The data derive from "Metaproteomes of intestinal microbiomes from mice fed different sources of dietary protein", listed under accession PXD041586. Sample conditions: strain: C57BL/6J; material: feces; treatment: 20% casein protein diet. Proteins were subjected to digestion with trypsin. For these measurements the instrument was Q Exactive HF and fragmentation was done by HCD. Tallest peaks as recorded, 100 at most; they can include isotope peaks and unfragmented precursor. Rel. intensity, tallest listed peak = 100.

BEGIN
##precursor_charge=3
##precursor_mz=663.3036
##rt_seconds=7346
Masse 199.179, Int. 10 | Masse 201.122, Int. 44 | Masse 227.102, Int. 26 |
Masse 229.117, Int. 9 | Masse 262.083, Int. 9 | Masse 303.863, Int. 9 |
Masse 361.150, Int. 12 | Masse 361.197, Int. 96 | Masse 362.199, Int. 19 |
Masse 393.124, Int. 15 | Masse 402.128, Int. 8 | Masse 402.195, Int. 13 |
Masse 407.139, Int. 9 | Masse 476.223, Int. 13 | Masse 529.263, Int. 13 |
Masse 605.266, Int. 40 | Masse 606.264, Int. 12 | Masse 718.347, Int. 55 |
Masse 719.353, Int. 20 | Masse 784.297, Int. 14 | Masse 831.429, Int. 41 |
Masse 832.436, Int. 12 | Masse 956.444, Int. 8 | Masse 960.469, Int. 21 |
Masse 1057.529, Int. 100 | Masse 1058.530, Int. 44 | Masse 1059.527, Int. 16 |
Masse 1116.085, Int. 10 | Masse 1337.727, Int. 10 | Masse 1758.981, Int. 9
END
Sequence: DLYTC[Carbamidomethyl]MFPELIEDWR (prob. 0.99)
Formula: C90H130N20O27S2 | Theoretical neutral mass: 1986.8856 Da | Share of listed intensity explained: 86% | Bond coverage: 9 of 14 | From protein: Sialate O-acetylesterase (Siae, P70665) | Protein positions: 313-327
Ion assignments: 201.122: a2; 227.102: int PE; 229.117: b2; 262.083: int TC[Carbamidomethyl]; 361.197: y2; 362.199: y2 13C; 393.124: int TC[Carbamidomethyl]M; 476.223: y3; 529.263: y8^2; 605.266: y4; 606.264: y4 13C; 718.347: y5; 719.353: y5 13C; 784.297: b6; 831.429: y6; 832.436: y6 13C; 960.469: y7; 1057.529: y8; 1058.530: y8 13C; 1059.527: y8 13C2